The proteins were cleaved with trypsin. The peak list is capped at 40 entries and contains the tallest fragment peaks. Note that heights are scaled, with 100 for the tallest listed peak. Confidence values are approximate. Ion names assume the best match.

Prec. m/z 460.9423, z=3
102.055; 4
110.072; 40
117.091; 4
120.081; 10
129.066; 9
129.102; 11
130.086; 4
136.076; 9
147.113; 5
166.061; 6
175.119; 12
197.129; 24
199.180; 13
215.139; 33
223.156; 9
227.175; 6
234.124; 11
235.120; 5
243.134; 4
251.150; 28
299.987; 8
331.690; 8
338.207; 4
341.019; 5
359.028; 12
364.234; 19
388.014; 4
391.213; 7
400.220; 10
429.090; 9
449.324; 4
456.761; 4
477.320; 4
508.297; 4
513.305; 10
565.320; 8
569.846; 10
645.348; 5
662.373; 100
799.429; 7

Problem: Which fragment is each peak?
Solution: y1 +R at 175.119 | y4 +PVH at 508.297 | y5 +G at 565.320 | y6 +P at 662.373 | y6 2+ at 331.690 | y7 +H at 799.429 | y7 2+ at 400.220 | y8 2+ +L at 456.761 | y9 2+ +I at 513.305 | y10 2+ +I at 569.846 | b2 +EI at 243.134 | y6-NH3 at 645.348 | b3-H2O at 338.207 | a1 at 102.055 | a2 at 215.139 | internal PV at 197.129 | internal II-CO at 199.180 | internal LH-CO at 223.156 | internal II at 227.175 | internal HP at 235.120 | internal LH at 251.150 | internal ILH at 364.234 | internal IILH at 477.320 | imm. H at 110.072

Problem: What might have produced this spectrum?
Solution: EIIILHPGPVHR (0.99)